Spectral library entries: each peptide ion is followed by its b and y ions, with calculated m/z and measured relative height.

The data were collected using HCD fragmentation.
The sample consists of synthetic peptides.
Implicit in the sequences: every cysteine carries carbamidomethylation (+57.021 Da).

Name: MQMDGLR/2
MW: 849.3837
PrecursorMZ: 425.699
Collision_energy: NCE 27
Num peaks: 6
175.1190 36 y1
260.1064 37 b2
345.2245 24 y3
460.2514 35 y4
591.2919 100 y5
719.3505 33 y6

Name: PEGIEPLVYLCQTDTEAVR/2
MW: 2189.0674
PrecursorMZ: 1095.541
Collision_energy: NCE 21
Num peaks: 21
175.1190 21 y1
227.1026 7 b2
284.1241 10 b3
345.2245 9 y3
397.2082 25 b4
526.2507 100 b5
575.3148 19 y5
736.3876 16 b7
791.3893 11 y7
832.9193 14 y14++
835.4560 51 b8
897.4406 16 y15++
919.4479 10 y8
982.4933 15 y17++
998.5193 18 b9
1079.4786 22 y9
1111.6034 17 b10
1192.5626 16 y10
1355.6260 55 y11
1454.6945 11 y12
1664.8312 47 y14

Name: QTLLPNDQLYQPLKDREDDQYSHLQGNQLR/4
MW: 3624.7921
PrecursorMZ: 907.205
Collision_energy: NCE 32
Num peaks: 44
175.1190 9 y1
230.1135 43 b2
288.2030 1 y2
343.1976 39 b3
414.7379 1 y7++
416.2616 2 y3
456.2816 11 b4
483.2674 8 y8++
526.7834 2 y9++
530.3045 2 y4
568.2642 14 y14+++
587.3260 14 y5
608.3151 2 y10++
620.2979 2 y15+++
672.3444 6 y11++
715.3846 24 y6
729.8578 4 y12++
771.3841 8 y19+++
787.3713 2 y13++
814.0703 1 y20+++
828.4686 17 y7
868.4247 7 y21+++
906.1194 3 y22+++
910.4629 1 b8
929.9432 12 y15++
948.8056 7 y23+++
965.5275 8 y8
987.1479 7 y24+++
987.4567 17 y16++
1025.1622 9 y25+++
1051.5042 11 y17++
1057.5132 100 y26+++
1095.2079 10 y27+++
1108.0461 2 y18++
1156.5725 45 y19++
1166.5851 1 y29+++
1220.6018 11 y20++
1302.1335 22 y21++
1343.6815 12 y11
1358.6755 7 y22++
1422.7048 2 y23++
1458.7084 6 y12
1480.2183 3 y24++
1585.7661 2 y26++

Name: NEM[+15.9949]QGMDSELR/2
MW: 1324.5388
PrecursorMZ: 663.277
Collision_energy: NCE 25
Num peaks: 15
175.1190 30 y1
244.0928 32 b2
288.2030 22 y2
391.1282 32 b3
468.2162 4 y8++
504.2776 27 y4
519.1868 16 b4
541.7339 75 y9++
576.2083 4 b5
606.2552 19 y10++
619.3046 51 y5
750.3451 19 y6
807.3665 100 y7
935.4251 51 y8
1082.4604 42 y9

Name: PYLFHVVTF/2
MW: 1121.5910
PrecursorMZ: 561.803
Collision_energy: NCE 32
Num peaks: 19
166.0863 46 y1
261.1234 34 b2
267.1339 76 y2
329.6710 90 b5++
366.2024 3 y3
374.2074 18 b3
379.2052 74 b6++
428.7394 19 b7++
465.2708 3 y4
479.2633 8 b8++
521.2758 14 b4
602.3297 8 y5
658.3348 100 b5
749.3981 5 y6
757.4032 56 b6
856.4716 26 b7
862.4822 9 y7
957.5193 6 b8
1025.5455 9 y8

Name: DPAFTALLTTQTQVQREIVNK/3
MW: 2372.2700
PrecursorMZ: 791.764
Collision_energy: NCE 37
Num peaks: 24
147.1128 21 y1
213.0870 62 b2
261.1557 35 y2
284.1241 100 b3
360.2242 11 y3
431.1925 11 b4
532.2402 6 b5
603.2773 11 b6
716.3614 9 b7
722.3994 4 y12++
758.4519 6 y6
772.9232 14 y13++
829.4652 9 y14++
886.0073 6 y15++
886.5105 14 y7
921.5258 4 y16++
972.0496 6 y17++
985.5789 9 y8
1113.6375 14 y9
1214.6852 20 y10
1342.7438 13 y11
1443.7914 18 y12
1544.8391 20 y13
1657.9232 6 y14

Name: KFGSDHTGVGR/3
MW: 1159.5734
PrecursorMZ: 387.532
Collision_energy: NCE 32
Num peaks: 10
175.1190 39 y1
232.1404 14 y2
313.6721 11 y6++
331.2088 11 y3
388.2303 100 y4
414.7016 10 y8++
443.2123 16 y9++
489.2780 79 y5
535.2511 21 b5
626.3369 16 y6

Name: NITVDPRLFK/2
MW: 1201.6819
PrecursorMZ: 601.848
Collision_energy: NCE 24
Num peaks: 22
147.1128 5 y1
228.1343 55 b2
294.1812 2 y2
329.1819 15 b3
330.7132 1 y5++
388.2267 1 y6++
407.2653 1 y3
428.2504 1 b4
437.7609 2 y7++
488.2847 47 y8++
528.7955 1 b9++
543.2773 18 b5
544.8268 10 y9++
563.3664 1 y4
660.4191 100 y5
775.4461 16 y6
796.4312 1 b7
874.5145 19 y7
909.5153 2 b8
975.5622 85 y8
1056.5836 4 b9
1088.6462 1 y9

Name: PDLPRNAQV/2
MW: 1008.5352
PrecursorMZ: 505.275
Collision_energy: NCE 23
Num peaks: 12
118.0863 10 y1
213.0870 64 b2
246.1448 9 y2
326.1711 39 b3
382.7061 9 b7++
399.2350 11 y7++
446.7354 100 b8++
684.3787 82 y6
764.4050 20 b7
797.4628 39 y7
892.4636 11 b8
912.4897 31 y8

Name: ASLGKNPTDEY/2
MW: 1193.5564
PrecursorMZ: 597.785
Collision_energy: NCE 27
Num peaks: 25
159.0764 42 b2
182.0812 100 y1
272.1605 3 b3
311.1237 14 y2
329.1819 9 b4
334.6899 1 b7++
385.2138 2 b8++
426.1507 9 y3
442.7273 9 b9++
457.2769 12 b5
507.2485 10 b10++
518.7509 38 y9++
527.1984 3 y4
562.2669 4 y10++
571.3198 32 b6
624.2512 39 y5
668.3726 2 b7
738.2941 10 y6
769.4203 14 b8
866.3890 10 y7
884.4472 27 b9
923.4105 66 y8
1013.4898 25 b10
1036.4945 19 y9
1123.5266 3 y10